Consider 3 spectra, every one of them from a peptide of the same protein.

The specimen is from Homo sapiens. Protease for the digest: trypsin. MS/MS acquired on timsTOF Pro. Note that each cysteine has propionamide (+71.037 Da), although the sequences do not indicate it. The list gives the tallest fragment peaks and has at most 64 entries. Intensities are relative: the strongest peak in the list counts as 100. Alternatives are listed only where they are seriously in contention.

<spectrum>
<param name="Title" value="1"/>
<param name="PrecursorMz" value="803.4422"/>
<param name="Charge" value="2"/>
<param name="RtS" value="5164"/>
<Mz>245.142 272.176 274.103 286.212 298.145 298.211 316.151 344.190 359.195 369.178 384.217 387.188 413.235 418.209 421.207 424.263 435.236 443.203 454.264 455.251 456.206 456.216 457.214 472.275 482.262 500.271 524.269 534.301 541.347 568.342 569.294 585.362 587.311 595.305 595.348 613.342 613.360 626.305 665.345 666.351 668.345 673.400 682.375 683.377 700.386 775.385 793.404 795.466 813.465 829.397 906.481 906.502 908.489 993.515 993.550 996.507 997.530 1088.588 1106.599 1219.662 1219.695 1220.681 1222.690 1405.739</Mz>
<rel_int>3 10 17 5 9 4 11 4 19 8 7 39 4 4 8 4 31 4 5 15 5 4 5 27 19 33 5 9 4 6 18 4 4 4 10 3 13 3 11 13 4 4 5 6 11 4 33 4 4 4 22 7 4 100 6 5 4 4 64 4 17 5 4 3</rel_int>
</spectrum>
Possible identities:
  LSDALISLQMVYPR, secure, 99%
Peak identities: y2 272.176, internal-SDA 274.103, b3-H2O 298.145, internal-ALI 298.211, b3 316.151, a4 359.195, b4-H2O 369.178, b4 387.188, y3-NH3 418.209, y3 435.236, a5 472.275, b5-H2O 482.262, b5 500.271, y4 534.301, a6 585.362, b6-H2O 595.348, b6 613.360, y5 665.345, b7-H2O 682.375, b7 700.386, y6 793.404, b8-H2O 795.466, b8 813.465, y7 906.481, y8 993.515, y9-H2O 1088.588, y9 1106.599, y10 1219.695, y12 1405.739

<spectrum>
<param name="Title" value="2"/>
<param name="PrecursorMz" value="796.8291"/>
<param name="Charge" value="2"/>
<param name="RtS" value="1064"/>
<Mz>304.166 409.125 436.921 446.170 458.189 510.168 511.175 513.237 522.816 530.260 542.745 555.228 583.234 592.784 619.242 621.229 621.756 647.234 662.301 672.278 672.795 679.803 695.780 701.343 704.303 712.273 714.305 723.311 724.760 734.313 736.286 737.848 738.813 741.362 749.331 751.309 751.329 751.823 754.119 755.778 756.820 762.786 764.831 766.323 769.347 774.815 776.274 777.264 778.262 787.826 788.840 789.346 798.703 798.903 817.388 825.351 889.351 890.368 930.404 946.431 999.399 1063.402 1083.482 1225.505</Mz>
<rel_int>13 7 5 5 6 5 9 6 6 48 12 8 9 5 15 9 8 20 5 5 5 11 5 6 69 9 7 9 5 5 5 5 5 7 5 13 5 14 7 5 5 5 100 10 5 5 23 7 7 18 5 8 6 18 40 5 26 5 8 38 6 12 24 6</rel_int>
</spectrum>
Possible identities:
  M[Oxidation]SCTHELCPEER, secure, 99%
Peak identities: y2 304.166, b3 409.125, b4-CH4SO 446.170, b4 510.168, y4-NH3 513.237, y4 530.260, b5-CH4SO 583.234, b5 647.234, y10++ 679.803, y5 704.303, b6-CH4SO 712.273, y11-H2O++ 714.305, y11++ 723.311, precursor-CH4SO++ 764.831, b6 776.274, precursor-H2O++ 787.826, y6 817.388, b7 889.351, y7 946.431, b8-CH4SO 999.399, b8 1063.402, y8 1083.482, b10-CH4SO 1225.505

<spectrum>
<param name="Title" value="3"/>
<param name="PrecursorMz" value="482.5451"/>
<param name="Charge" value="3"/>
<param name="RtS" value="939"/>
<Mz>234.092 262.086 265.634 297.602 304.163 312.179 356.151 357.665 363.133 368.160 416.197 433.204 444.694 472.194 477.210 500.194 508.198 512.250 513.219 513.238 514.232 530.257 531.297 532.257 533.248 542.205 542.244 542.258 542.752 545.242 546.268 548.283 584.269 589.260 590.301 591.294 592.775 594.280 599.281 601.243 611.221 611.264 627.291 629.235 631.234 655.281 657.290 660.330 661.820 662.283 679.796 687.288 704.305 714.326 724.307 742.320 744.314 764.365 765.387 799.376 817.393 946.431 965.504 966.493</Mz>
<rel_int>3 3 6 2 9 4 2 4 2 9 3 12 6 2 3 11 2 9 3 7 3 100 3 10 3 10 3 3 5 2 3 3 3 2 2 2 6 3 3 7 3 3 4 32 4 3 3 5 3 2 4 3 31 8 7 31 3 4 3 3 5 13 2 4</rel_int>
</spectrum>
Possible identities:
  SCTHELCPEER, secure, 99%
Peak identities: a2 234.092, b2 262.086, y4++ 265.634, y2 304.163, b3 363.133, internal-THE 368.160, y3 433.204, b4 500.194, y4-H2O 512.250, y4-NH3 513.238, internal-ELCP 514.232, y4 530.257, y8-H2O++ 533.248, internal-CTHE 542.205, y8++ 542.244, y9++ 592.775, a5 601.243, b5-H2O 611.221, b5 629.235, y10++ 679.796, y5-NH3 687.288, y5 704.305, a6 714.326, b6-H2O 724.307, b6 742.320, y6-H2O 799.376, y6 817.393, y7 946.431

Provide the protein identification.
Nck-associated protein 1 (NCKAP1, Q9Y2A7).

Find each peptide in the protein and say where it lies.
LSDALISLQMVYPR (203-216), MSCTHELCPEER (577-588), SCTHELCPEER (578-588).

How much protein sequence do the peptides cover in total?
Of the 1128 residues in the protein, the peptides cover 26, or 2%.